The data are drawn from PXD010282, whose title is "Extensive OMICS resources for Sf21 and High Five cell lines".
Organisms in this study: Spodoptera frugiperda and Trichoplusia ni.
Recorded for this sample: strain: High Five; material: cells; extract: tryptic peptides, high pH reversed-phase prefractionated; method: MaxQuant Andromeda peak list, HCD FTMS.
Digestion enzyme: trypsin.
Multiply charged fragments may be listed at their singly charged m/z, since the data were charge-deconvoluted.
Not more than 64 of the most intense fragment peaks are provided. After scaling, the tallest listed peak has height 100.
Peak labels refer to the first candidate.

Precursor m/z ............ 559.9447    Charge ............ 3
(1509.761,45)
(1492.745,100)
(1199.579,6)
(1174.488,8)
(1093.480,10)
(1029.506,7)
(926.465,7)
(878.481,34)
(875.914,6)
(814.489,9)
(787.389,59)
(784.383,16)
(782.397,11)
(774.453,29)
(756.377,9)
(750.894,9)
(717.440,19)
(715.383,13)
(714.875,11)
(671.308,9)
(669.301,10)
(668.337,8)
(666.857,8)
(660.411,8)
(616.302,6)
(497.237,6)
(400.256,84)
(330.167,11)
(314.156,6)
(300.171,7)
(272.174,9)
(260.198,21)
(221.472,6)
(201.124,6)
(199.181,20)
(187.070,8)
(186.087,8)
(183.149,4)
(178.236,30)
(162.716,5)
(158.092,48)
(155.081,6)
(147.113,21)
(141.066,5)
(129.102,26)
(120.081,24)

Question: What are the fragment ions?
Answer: 120.08 = immonium F; 129.10 = y1-H2O; 147.11 = y1; 155.08 = int(PG); 158.09 = a2; 186.09 = b2; 400.26 = y4; 660.41 = y6; 666.86 = y13++; 717.44 = y7; 774.45 = y8; 782.40 = y15++; 1492.75 = y14

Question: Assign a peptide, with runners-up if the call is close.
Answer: NAC[Carbamidomethyl]RPGM[Oxidation]TGGFLPGVK
ID confidence: probable, 95%
Next best: NSC[Carbamidomethyl]RPGMTGGFLPGVK, unlikely, 5%

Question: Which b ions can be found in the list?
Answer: b2.

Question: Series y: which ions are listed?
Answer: y1, y4, y6, y7, y8, y13, y14 and y15.

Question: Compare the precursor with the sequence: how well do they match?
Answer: Calc. m/z 559.9448, error -0.2 ppm.